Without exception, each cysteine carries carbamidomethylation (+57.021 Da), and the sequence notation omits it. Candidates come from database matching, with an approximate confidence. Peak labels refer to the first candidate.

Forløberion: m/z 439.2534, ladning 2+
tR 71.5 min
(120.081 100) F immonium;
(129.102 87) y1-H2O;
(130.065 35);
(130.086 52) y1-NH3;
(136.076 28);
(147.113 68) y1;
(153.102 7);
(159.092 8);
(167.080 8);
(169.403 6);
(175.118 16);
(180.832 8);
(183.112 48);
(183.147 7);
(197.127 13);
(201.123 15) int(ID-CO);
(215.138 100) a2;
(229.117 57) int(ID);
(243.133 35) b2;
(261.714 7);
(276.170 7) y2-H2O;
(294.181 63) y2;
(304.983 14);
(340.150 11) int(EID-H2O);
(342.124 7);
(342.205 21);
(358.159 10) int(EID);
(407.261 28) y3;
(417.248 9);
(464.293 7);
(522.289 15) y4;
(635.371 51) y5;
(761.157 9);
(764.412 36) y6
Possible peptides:
- LEIDLFK (99%)
Modifications: none
Chemical formula: C42H68N8O12
Calculated mass: 876.4957 Da
Precursor mass error: -3.9 ppm
Explained intensity: 74%
Order not shown by the fragments: none

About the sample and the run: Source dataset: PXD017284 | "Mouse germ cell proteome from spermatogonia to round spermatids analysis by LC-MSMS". Source organism: Mus musculus. Lysis in urea/thiourea/SDS buffer, DTT reduction, IAM alkylation, trypsin digestion; high-pH reversed-phase fractionation into five fractions; Ultimate 3000 nanoLC with Q Exactive HF data-dependent MS/MS. Conditions of this sample: material: male germ cells; fraction: fraction 3. The digesting enzyme was trypsin. Instrument: Q Exactive HF (fragmentation by HCD).